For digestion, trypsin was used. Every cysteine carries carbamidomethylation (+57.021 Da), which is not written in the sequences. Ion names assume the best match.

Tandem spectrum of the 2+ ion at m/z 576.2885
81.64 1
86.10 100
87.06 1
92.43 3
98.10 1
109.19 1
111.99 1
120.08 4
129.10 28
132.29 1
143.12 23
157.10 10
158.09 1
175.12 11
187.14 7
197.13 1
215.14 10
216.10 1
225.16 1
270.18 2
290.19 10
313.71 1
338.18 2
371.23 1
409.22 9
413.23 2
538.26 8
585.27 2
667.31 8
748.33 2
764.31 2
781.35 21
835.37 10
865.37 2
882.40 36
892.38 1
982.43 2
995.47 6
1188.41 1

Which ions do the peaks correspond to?
175.12 -> y1 +R, 338.18 -> y2 +Y, 409.22 -> y3 +A, 538.26 -> y4 +E, 667.31 -> y5 +E, 781.35 -> y6 +N, 882.40 -> y7 +T, 995.47 -> y8 +I, 157.10 -> b2 +GV, 270.18 -> b3 +I, 371.23 -> b4 +T, 158.09 -> y1-NH3, 764.31 -> y6-NH3, 865.37 -> y7-NH3, 129.10 -> a2, 187.14 -> int(IT-CO), 197.13 -> int(IT-H2O), 215.14 -> int(IT), 216.10 -> int(TN), 86.10 -> imm L/I, 87.06 -> imm N

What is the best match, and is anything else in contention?
1) GVITNEEAYR, 99%

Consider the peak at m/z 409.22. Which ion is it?
The peak at m/z 409.22 is assigned to y3, which represents the last 3 residues (AYR), charge 1+.

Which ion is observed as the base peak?
The identity of the m/z 86.10 peak is imm L/I: the immonium ion of leucine or isoleucine.

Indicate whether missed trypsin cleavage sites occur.
Missed cleavages: none.